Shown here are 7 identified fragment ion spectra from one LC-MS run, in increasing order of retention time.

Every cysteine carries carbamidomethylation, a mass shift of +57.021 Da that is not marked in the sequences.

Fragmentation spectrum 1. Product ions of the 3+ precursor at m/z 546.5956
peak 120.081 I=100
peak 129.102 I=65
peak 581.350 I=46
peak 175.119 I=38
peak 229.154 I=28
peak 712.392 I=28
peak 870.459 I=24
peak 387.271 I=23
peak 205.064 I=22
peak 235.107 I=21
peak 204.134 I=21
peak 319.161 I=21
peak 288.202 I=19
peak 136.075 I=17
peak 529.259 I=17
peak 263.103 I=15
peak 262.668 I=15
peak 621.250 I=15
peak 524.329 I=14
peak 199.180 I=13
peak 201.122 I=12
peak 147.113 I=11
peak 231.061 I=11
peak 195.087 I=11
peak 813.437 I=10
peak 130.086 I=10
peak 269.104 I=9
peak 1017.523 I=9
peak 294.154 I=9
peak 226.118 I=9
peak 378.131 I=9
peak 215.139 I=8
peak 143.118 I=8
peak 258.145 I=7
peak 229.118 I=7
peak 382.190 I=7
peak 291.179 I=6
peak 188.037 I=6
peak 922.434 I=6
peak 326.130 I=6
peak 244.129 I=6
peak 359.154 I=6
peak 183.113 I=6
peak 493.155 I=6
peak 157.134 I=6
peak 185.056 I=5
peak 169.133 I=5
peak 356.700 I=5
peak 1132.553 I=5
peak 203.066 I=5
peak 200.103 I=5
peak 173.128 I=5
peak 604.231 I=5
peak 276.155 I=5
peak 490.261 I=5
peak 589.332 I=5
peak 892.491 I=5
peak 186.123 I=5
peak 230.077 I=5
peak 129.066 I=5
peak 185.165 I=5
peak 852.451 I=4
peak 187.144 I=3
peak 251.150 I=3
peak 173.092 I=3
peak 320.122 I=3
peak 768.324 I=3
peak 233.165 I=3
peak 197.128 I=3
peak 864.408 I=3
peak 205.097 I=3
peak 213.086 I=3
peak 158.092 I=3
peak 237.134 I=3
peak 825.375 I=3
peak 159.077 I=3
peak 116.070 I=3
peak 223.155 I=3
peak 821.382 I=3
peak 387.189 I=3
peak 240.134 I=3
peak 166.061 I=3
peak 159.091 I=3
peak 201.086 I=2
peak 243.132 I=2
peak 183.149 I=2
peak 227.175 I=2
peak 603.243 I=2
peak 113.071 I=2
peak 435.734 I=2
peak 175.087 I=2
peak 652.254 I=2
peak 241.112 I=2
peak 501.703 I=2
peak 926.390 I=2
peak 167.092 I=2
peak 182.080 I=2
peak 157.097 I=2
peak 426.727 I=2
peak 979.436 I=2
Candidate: KDDFDFGTMGHVIR (0.99)
Precursor error: -1.1 ppm
Stretches of unproven order: K1-D2
Marked peaks:
mz,ion
120.081,immonium F
158.092,y1-NH3
159.077,internal-GT
167.092,internal-GH-CO
175.119,y1
195.087,internal-GH
203.066,internal-DD-CO
205.097,internal-FG
226.118,b2-H2O
231.061,internal-DD
235.107,internal-DF-CO
237.134,internal-HV
244.129,b2
262.668,y4 2+
263.103,internal-DF
288.202,y2
291.179,y5 2+
294.154,internal-GHV
320.122,internal-DFG
326.130,internal-MGH
356.700,y6 2+
359.154,b3
378.131,internal-DDF
387.271,y3
426.727,y8-H2O 2+
435.734,y8 2+
493.155,internal-DDFD
524.329,y4
581.350,y5
603.243,b5-H2O
621.250,b5
712.392,y6
768.324,b6
813.437,y7
852.451,y8-H2O
870.459,y8
926.390,b8
1017.523,y9
1132.553,y10

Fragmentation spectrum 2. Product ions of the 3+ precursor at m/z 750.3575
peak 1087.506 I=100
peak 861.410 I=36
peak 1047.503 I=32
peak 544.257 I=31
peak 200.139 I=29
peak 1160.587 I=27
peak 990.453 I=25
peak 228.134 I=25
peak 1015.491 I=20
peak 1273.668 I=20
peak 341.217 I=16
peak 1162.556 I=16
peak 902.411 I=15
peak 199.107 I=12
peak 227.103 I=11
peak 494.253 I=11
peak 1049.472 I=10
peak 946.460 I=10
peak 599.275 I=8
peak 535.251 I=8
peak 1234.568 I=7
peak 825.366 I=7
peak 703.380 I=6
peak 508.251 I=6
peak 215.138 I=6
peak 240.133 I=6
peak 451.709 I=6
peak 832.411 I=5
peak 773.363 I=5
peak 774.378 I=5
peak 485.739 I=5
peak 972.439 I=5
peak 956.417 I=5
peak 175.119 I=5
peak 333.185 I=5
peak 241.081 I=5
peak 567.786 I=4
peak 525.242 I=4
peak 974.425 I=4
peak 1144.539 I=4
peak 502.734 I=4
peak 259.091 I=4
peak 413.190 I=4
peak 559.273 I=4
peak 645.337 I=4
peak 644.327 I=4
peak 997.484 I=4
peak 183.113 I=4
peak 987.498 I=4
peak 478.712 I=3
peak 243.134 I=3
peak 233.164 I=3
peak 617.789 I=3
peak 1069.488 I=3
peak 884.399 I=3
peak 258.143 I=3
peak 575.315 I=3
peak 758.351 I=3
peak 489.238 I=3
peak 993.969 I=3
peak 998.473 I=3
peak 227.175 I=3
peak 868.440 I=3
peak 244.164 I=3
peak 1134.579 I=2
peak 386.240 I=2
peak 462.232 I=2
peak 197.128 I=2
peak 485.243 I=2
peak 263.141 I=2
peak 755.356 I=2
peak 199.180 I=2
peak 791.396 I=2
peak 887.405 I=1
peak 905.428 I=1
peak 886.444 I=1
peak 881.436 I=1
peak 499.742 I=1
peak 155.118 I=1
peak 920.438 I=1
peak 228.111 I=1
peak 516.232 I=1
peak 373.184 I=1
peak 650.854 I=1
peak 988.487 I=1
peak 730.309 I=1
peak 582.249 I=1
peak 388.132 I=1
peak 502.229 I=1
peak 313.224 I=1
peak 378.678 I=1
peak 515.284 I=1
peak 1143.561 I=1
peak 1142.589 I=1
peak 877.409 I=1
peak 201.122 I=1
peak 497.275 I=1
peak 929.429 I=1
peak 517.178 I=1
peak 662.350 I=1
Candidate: KEKEEEELFPESERPEML (0.99)
Precursor error: -2.8 ppm
Stretches of unproven order: K1-E2, M17-L18
Marked peaks:
mz,ion
199.107,internal-PE-CO
215.138,internal-EL-CO
227.103,internal-PE
240.133,b2-H2O
241.081,internal-EE-H2O
243.134,internal-EL
258.143,b2
259.091,internal-EE
263.141,y2
373.184,internal-SER
378.678,b6-NH3 2+
386.240,b3
388.132,internal-EEE
451.709,b7 2+
489.238,y4
497.275,b4-H2O
499.742,b8-NH3 2+
508.251,b8 2+
515.284,b4
516.232,internal-EKEE
517.178,internal-EEEE
535.251,y9-H2O 2+
544.257,y9 2+
599.275,internal-PESER
617.789,y10 2+
644.327,b5
645.337,y5
755.356,b6-H2O
773.363,b6
774.378,y6
861.410,y7
884.399,b7-H2O
902.411,b7
920.438,b15-H2O 2+
929.429,b15 2+
972.439,y8-H2O
987.498,a8
990.453,y8
993.969,b16 2+
997.484,b8-H2O
998.473,b8-NH3
1015.491,b8
1069.488,y9-H2O
1087.506,y9
1144.539,b9-H2O
1162.556,b9
1234.568,y10

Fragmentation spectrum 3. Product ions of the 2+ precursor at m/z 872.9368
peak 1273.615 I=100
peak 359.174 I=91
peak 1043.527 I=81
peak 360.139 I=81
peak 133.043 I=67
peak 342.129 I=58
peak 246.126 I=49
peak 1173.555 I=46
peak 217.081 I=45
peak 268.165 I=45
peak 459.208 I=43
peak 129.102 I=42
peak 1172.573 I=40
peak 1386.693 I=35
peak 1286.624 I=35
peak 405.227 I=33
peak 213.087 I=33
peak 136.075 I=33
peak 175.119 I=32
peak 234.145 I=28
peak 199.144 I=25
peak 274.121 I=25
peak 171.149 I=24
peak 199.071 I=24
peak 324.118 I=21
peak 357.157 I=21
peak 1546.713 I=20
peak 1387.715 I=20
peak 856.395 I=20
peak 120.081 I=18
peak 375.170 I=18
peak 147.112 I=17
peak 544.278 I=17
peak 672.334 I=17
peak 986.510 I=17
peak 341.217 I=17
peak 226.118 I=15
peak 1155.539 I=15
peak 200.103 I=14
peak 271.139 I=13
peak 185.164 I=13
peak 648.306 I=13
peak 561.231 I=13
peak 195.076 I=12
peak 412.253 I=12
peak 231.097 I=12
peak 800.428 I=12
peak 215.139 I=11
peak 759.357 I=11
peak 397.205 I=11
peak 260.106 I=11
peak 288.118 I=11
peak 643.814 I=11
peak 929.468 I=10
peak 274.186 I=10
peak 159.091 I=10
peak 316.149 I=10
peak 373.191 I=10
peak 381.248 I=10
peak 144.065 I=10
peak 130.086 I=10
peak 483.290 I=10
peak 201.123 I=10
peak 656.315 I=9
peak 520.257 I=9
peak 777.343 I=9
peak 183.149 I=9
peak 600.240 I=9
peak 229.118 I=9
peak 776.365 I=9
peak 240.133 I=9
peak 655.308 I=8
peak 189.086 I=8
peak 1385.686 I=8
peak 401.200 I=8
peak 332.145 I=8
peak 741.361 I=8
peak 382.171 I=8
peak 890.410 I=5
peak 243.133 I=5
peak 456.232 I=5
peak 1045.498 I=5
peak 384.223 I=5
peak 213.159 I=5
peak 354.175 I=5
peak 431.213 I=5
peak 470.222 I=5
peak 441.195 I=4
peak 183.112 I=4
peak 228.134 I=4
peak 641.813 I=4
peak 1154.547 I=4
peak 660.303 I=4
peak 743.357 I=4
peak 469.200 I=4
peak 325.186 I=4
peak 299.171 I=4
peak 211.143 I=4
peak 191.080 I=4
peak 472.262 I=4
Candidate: VVCITEGIPQQDMVR (0.99)
Precursor error: -3.3 ppm
Stretches of unproven order: I8-P9
Marked peaks:
mz,ion
133.043,immonium C(cam)
171.149,a2
175.119,y1
199.144,b2
268.165,internal-GIP
274.186,y2
288.118,internal-TEG
354.175,internal-PQQ
357.157,internal-CIT-H2O
359.174,b3
373.191,internal-VCI
375.170,internal-CIT
397.205,internal-EGIP
401.200,internal-ITEG
405.227,y3
469.200,internal-PQQD
472.262,b4
520.257,y4
600.240,internal-PQQDM
648.306,y5
741.361,b7-H2O
759.357,b7
776.365,y6
856.395,y7-NH3
986.510,y8
1043.527,y9
1154.547,y10-H2O
1155.539,y10-NH3
1172.573,y10
1273.615,y11
1386.693,y12
1546.713,y13

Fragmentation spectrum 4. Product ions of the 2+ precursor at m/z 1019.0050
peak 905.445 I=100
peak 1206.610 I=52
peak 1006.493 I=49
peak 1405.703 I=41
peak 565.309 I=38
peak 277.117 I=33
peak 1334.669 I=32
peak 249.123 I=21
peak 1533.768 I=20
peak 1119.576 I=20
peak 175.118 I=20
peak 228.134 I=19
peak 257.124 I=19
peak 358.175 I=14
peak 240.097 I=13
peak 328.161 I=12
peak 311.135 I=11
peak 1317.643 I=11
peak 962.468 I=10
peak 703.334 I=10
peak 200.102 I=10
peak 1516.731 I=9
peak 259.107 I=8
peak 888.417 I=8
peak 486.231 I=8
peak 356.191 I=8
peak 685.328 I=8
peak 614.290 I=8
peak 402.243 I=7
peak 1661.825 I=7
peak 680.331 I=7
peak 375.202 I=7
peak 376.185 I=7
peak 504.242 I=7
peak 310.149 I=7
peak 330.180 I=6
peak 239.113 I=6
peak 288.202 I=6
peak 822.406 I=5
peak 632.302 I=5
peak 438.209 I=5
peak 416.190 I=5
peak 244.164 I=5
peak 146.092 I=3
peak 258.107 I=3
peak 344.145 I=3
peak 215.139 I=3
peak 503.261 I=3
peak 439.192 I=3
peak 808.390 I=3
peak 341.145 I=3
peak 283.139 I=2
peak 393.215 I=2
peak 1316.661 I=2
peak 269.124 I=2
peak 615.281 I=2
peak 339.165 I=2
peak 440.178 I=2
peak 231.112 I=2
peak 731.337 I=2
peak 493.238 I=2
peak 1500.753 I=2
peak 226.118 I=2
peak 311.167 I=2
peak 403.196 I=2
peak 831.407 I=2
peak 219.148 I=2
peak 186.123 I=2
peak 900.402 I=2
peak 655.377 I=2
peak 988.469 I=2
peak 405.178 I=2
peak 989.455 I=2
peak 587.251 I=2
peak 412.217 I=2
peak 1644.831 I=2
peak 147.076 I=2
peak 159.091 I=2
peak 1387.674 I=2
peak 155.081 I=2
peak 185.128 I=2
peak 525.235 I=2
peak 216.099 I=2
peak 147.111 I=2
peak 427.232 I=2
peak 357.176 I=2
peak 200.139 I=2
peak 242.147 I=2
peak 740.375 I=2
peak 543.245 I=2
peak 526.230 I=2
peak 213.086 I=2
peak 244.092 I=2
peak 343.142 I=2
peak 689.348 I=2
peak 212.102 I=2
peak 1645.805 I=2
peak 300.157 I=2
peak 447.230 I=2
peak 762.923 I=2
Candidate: EFVQQAQSLTPQDYNLR (0.99)
Precursor error: -0.4 ppm
Stretches of unproven order: E1-F2
Marked peaks:
mz,ion
175.118,y1
200.102,internal-QA
200.139,internal-VQ-CO
215.139,internal-LT
216.099,internal-QS
226.118,internal-PQ
228.134,internal-VQ
244.092,internal-QD
249.123,a2
257.124,internal-QQ
259.107,b2-H2O
277.117,b2
288.202,y2
328.161,internal-QQA
341.145,internal-PQD
356.191,internal-VQQ
358.175,b3-H2O
375.202,internal-FVQ
376.185,b3
402.243,y3
427.232,internal-VQQA
486.231,b4-H2O
503.261,internal-FVQQ
504.242,b4
565.309,y4
614.290,b5-H2O
615.281,b5-NH3
632.302,b5
680.331,y5
685.328,b6-H2O
703.334,b6
731.337,internal-PQDYNL
808.390,y6
822.406,y14-H2O 2+
831.407,b7
888.417,y7-NH3
905.445,y7
989.455,y8-NH3
1006.493,y8
1119.576,y9
1206.610,y10
1316.661,y11-H2O
1317.643,y11-NH3
1334.669,y11
1405.703,y12
1516.731,y13-NH3
1533.768,y13
1661.825,y14

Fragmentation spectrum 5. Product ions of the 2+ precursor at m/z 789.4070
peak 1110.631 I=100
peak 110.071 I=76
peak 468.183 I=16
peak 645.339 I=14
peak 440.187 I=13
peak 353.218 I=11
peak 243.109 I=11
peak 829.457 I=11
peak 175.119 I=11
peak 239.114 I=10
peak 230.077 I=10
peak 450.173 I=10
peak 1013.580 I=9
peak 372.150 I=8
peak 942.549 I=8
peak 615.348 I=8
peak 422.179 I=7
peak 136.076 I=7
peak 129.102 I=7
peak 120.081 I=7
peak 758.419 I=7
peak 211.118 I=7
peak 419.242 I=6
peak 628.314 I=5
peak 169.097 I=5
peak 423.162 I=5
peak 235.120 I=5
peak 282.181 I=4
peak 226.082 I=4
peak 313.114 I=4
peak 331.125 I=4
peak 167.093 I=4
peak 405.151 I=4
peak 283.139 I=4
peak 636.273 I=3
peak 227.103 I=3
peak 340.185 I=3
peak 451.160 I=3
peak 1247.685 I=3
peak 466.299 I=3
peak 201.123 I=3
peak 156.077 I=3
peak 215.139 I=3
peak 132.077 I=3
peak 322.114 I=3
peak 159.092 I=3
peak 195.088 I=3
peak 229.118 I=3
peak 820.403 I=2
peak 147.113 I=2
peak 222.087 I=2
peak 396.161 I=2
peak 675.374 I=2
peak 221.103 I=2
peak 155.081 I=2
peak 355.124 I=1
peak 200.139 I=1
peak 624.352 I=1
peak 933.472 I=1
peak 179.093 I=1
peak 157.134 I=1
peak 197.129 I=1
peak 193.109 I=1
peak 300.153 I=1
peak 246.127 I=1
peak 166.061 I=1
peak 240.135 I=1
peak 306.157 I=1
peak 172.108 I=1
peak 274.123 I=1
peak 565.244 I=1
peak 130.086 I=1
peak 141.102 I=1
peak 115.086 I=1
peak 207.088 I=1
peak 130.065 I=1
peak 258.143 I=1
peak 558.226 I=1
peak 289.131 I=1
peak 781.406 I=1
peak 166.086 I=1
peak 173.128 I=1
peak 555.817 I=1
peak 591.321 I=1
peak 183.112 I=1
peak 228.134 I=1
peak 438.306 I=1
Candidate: NDTHPALAIPELMR (0.99)
Precursor error: -2.4 ppm
Stretches of unproven order: N1-D2, P10-E11
Marked peaks:
mz,ion
110.071,immonium H
141.102,internal-PA-CO
169.097,internal-PA
175.119,y1
211.118,internal-TH-CO
221.103,internal-TH-H2O
227.103,internal-PE
230.077,b2
235.120,internal-HP
239.114,internal-TH
282.181,internal-PAL
289.131,y2-NH3
306.157,y2
313.114,b3-H2O
331.125,b3
340.185,internal-IPE
353.218,internal-PALA
419.242,y3
440.187,a4
450.173,b4-H2O
451.160,b4-NH3
466.299,internal-PALAI
468.183,b4
555.817,y10 2+
565.244,b5
615.348,y11-H2O 2+
624.352,y11 2+
628.314,y5-NH3
636.273,b6
645.339,y5
758.419,y6
820.403,b8
829.457,y7
933.472,b9
942.549,y8
1013.580,y9
1110.631,y10
1247.685,y11

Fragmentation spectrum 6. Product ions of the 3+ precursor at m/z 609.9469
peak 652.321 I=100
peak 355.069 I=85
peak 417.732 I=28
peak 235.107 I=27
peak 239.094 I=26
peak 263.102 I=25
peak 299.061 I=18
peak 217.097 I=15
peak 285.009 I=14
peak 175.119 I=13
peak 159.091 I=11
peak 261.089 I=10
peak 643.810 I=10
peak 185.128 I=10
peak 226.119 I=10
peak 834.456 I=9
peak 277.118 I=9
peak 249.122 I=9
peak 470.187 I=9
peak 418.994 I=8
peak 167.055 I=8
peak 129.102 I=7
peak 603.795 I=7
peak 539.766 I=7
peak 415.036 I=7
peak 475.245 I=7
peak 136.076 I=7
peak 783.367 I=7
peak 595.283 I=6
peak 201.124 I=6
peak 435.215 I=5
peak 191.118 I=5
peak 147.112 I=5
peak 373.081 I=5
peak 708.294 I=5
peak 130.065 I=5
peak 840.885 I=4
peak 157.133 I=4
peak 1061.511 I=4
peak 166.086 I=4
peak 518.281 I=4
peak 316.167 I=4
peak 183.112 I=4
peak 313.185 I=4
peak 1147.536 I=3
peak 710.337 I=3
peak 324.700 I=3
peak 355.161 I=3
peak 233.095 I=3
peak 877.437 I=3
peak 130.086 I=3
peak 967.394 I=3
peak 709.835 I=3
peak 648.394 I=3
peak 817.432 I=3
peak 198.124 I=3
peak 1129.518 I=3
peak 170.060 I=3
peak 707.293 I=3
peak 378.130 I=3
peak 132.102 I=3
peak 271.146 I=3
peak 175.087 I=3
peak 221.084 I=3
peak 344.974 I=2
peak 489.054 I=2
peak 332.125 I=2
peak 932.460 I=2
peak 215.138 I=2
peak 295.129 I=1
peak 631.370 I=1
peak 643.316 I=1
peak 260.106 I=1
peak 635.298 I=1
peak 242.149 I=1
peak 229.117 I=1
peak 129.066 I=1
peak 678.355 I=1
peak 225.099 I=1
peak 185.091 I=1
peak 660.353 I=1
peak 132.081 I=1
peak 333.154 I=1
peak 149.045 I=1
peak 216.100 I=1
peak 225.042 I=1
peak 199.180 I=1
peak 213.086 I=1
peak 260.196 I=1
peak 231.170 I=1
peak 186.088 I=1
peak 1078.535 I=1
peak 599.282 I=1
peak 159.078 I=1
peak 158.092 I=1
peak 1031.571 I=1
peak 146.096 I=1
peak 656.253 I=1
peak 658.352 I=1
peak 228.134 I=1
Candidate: FDFDPQEDGELGFRR (0.99)
Precursor error: -1.9 ppm
Stretches of unproven order: G9-E10, L11-R14
Marked peaks:
mz,ion
158.092,y1-NH3
175.119,y1
185.091,internal-DP-CO
198.124,internal-PQ-CO
213.086,internal-DP
226.119,internal-PQ
235.107,a2
263.102,b2
324.700,y5 2+
355.161,internal-PQE
378.130,internal-DFD
417.732,y7 2+
470.187,internal-DPQE
475.245,y8 2+
518.281,y4-NH3
539.766,y9 2+
595.283,y10-NH3 2+
603.795,y10 2+
631.370,y5-NH3
643.316,y11-H2O 2+
643.810,y11-NH3 2+
648.394,y5
652.321,y11 2+
656.253,internal-PQEDGE
709.835,y12 2+
710.337,y12 2+ isotope
783.367,y13 2+
817.432,y7-NH3
834.456,y7
840.885,y14 2+
932.460,y8-NH3
1078.535,y9

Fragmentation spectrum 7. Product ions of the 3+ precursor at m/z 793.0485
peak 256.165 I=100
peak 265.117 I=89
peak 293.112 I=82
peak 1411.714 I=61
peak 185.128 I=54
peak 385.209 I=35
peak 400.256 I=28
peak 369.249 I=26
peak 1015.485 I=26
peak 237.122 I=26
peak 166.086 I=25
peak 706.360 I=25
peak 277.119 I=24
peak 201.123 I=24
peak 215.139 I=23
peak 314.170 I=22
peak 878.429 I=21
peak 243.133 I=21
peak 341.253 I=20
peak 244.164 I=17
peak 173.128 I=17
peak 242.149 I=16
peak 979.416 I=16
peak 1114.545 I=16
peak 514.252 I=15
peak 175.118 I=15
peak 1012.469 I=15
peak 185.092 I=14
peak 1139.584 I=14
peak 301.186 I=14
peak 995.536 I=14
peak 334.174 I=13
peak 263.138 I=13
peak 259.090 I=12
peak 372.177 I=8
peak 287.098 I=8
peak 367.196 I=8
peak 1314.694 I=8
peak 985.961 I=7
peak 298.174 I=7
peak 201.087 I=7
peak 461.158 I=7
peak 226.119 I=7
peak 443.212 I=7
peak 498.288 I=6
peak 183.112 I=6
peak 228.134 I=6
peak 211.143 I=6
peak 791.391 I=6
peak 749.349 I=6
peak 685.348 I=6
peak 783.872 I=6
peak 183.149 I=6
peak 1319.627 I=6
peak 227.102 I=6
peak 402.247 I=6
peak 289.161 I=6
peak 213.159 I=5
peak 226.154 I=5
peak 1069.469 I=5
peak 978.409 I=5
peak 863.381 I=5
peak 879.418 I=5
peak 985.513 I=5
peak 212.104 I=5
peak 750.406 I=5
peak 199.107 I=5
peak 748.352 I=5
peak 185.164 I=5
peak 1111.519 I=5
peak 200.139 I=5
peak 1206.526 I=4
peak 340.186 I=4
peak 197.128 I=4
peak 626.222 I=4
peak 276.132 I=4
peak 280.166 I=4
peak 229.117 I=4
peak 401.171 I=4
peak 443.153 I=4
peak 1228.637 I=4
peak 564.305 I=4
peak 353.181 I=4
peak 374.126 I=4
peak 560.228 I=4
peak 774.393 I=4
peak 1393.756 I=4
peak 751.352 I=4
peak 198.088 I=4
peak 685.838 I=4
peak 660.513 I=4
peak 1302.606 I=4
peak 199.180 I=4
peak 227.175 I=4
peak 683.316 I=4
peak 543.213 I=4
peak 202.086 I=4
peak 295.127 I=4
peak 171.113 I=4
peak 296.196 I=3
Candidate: YEISSDGNVPSIVHSFEDVGPK as its M+1 isotope (0.90)
Stretches of unproven order: Y1-E2, S4-V9, P10-I12, F16-D18, P21-K22
Marked peaks:
mz,ion
226.154,y2-H2O
244.164,y2
265.117,a2
280.166,internal-PSI-H2O
287.098,internal-DGN
293.112,b2
298.174,internal-PSI
301.186,y3
374.126,internal-SDGN
400.256,y4
706.360,y13 2+
791.391,y7
878.429,y8
985.961,y19 2+
1015.485,y9
1114.545,y10
1411.714,y13

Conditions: Organism: Homo sapiens. Recorded for this sample: clinical group: rheumatoid arthritis; material: CD14+ monocytes; treatment: tocilizumab; time: 4 months; method: LC-MS/MS Q Exactive. The method of fragmentation was HCD.